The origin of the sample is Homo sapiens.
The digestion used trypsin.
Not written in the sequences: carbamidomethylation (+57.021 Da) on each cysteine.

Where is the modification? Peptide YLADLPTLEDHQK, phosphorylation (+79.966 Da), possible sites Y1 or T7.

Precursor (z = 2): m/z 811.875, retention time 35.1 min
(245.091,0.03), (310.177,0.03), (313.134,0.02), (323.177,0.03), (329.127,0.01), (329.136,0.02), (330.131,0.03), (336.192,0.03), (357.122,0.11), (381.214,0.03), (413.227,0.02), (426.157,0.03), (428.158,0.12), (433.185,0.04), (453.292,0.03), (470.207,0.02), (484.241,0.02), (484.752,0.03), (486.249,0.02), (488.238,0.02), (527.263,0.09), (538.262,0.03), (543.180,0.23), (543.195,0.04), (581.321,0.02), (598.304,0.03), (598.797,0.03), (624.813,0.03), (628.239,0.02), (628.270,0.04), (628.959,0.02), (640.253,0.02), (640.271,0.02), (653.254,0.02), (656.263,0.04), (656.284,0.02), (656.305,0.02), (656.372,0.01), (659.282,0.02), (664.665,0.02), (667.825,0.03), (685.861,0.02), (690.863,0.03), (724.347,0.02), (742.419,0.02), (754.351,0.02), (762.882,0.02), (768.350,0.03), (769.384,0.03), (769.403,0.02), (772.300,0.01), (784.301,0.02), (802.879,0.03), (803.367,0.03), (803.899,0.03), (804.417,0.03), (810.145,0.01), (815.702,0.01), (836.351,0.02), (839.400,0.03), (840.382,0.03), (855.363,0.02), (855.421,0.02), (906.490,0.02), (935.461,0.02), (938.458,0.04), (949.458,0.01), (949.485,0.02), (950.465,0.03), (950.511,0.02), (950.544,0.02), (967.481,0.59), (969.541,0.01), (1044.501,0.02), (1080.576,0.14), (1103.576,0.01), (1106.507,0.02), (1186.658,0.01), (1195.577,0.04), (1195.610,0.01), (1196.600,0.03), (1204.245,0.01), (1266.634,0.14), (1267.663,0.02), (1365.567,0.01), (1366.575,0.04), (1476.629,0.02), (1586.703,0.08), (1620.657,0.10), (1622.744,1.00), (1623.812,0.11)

Checked against b4 at 543.180, y8 at 967.481 and y9 at 1080.576: Y1 fits, no fit for T7. site: Y1 | peptide: Y[+79.9663]LADLPTLEDHQK.

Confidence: confident
Interpreted peaks: {"a2": 329.13, "b2": 357.12, "b3": 428.16, "y8^2": 484.24, "y4": 527.26, "b4": 543.18, "y10^2": 598.30, "y11-18^2": 624.81, "a5": 628.27, "b5": 656.26, "y5": 656.31, "p-98^2": 762.88, "y6": 769.38, "p-18^2": 802.88, "p-17^2": 803.37, "b7-18": 836.35, "b8-18": 949.46, "y8-18": 949.49, "y8-17": 950.47, "y8": 967.48, "y9": 1080.58, "y10": 1195.61, "y11": 1266.63, "b12": 1476.63, "p": 1622.74}